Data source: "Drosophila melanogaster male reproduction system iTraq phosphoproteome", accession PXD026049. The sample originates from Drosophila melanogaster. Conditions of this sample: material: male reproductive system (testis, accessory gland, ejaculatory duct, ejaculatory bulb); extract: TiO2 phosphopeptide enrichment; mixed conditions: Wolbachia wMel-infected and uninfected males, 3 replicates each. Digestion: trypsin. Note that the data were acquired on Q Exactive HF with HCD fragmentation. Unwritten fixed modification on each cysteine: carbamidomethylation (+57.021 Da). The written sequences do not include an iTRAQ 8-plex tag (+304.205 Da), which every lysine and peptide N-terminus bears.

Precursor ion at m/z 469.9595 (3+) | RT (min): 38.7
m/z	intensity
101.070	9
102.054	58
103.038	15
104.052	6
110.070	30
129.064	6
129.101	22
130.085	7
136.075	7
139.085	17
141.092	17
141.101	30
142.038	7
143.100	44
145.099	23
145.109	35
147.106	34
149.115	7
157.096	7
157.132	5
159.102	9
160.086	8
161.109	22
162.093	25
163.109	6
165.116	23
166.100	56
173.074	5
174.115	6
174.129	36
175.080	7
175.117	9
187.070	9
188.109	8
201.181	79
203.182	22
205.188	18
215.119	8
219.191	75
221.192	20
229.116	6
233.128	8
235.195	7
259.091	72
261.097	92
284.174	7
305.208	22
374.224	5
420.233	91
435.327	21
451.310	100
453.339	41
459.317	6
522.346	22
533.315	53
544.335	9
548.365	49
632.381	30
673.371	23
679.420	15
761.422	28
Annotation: E immonium (102.054); cleaved tag (305.208); b1 (420.233); y1 (451.310); b2 (533.315); y2 (548.365); b3 (632.381); b4 (761.422)
Sequence: DIVEVPK, 99%
Molecular formula: C50[13C]14H110N14[15N]2O18
Share of listed intensity explained: 28%
Backbone bonds with an ion: 6 of 6
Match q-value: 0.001
Source protein: NADH dehydrogenase (ubiquinone) 23 kDa subunit (ND-23, Q9VF27)
Protein positions: 35-41
Measured neutral mass: 1406.857 Da
Order not fixed by the main ion series: none